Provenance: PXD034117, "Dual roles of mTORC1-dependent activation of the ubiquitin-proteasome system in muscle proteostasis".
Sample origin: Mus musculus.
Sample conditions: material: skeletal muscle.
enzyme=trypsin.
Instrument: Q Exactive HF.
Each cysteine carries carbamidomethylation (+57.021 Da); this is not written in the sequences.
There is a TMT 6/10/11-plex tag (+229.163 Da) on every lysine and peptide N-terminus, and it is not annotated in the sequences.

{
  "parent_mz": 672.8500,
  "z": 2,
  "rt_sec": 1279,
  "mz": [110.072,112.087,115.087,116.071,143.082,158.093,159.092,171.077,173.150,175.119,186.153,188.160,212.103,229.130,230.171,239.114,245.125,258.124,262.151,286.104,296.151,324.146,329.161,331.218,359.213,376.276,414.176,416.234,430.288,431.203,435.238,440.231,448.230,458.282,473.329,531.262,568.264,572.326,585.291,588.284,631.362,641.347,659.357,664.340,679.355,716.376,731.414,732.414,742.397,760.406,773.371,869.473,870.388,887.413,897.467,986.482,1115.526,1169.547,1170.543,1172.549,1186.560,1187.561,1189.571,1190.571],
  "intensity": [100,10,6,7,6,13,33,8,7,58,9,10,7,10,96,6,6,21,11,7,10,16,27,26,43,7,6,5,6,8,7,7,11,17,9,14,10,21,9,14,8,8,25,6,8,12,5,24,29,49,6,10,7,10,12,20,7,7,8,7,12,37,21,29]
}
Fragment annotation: 175.119 [y1 +R], 262.151 [y2 +S], 448.230 [y3 +W], 585.291 [y4 +H], 773.371 [y6 +ST], 887.413 [y7 +N], 986.482 [y8 +V], 359.213 [b1 +E], 458.282 [b2 +V], 572.326 [b3 +N], 659.357 [b4 +S], 760.406 [b5 +T], 897.467 [b6 +H], 158.093 [y1-17], 245.125 [y2-17], 431.203 [y3-17], 568.264 [y4-17], 870.388 [y7-17], 641.347 [b4-18], 742.397 [b5-18], 440.231 [b6-18(2+)], 331.218 [a1], 430.288 [a2], 631.362 [a4], 732.414 [a5], 869.473 [a6], 664.340 [parent-17(2+)], 239.114 [int TH], 296.151 [int HW-28], 324.146 [int HW], 110.072 [imm(H)], 112.087 [imm(R-17)], 159.092 [imm(W)], 230.171 [cleaved tag]
Best match: EVNSTHWSR, probability 99%
Modifications: only the fixed ones; Formula: C55[13C]4H90N17[15N]O18; Cleavages seen: 8 of 8; Protein match: Titin (Ttn, A2ASS6); Order not fixed by the main ion series: none